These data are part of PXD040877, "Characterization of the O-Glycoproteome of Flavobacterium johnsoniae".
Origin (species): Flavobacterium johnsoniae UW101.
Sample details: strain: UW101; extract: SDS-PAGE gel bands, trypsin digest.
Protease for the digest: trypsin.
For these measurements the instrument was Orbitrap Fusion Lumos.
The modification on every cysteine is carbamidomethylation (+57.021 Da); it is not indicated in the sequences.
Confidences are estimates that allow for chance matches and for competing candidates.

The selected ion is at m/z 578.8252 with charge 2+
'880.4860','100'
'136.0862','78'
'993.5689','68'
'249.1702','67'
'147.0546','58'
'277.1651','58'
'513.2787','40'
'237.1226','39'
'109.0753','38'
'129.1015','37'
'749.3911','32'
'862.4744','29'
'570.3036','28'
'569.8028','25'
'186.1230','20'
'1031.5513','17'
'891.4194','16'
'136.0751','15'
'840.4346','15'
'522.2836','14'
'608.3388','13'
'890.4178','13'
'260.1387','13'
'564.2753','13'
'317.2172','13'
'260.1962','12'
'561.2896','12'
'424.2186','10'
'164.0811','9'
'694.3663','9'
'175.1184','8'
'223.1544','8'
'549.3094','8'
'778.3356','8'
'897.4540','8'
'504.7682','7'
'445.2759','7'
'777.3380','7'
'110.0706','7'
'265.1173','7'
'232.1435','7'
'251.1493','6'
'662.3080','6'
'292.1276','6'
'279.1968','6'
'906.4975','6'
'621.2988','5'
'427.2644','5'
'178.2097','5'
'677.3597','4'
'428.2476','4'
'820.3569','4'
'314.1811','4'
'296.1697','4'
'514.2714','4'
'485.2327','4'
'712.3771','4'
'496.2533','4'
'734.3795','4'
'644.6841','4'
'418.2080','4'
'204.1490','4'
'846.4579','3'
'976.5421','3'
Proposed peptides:
1) [Delta:H(2)C(2)]-HIGSKYQGKL - long shot, 25%
Observed mass: 1155.636 Da
Annotation: immonium H (110.0706), immonium Y (136.0751), a_1 (136.0862), b_1 (164.0811), int. GK (186.1230), a_2 (249.1702), y_2 (260.1962), b_2 (277.1651), int. YQ (292.1276), int. QGK (314.1811), y_3 (317.2172), y_4-H2O (427.2644), y_4-NH3 (428.2476), y_4 (445.2759), b_9-NH3^2 (504.7682), b_9^2 (513.2787), b_5 (549.3094), y_5 (608.3388), b_6-H2O (694.3663), b_6 (712.3771), b_7 (840.4346), y_8-H2O (862.4744), y_8 (880.4860), b_8 (897.4540), y_9-NH3 (976.5421), y_9 (993.5689)